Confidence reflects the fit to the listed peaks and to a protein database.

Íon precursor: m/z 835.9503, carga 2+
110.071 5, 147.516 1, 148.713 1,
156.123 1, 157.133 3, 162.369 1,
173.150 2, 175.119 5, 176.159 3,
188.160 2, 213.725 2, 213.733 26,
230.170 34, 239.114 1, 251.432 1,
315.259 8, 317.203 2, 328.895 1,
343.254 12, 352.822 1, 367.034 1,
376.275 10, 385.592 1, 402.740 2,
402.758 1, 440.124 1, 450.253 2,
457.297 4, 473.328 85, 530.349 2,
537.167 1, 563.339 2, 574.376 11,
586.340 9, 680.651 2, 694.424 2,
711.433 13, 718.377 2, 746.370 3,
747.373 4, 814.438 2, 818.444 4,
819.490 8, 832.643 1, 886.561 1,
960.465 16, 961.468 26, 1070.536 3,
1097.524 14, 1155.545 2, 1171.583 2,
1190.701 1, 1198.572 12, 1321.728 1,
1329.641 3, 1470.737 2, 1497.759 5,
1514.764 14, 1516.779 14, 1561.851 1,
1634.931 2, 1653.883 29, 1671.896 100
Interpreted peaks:
imm(H)	110.071
tag ion	230.170
a1	315.259
b1	343.254
y1	376.275
b2	457.297
y2	473.328
y3	574.376
b3	586.340
y4	711.433
a4	718.377
b4	746.370
b6	960.465
b7	1097.524
b8	1198.572
Peptide call: (tmt)-LNEC(cam)VDHTPK(tmt) (very strong)
Modified residues: a TMT 6/10/11-plex tag on the N-terminus, carbamidomethylation on C4 and a TMT 6/10/11-plex tag on K10; Elemental formula: C66[13C]8H121N17[15N]2O22S; Theoretical neutral mass: 1669.8863 Da; Mass error: -0.2 ppm; Bonds covered: 8 of 9; Residues whose order the peaks leave open: V5-D6

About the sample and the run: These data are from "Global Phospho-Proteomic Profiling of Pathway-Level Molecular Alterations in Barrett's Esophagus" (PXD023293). Biological source: Homo sapiens. The proteins underwent trypsin digestion. Acquisition was done on Q Exactive HF-X. Peaks come from MaxQuant's processed lists, in which most multiply charged fragments are given as 1+.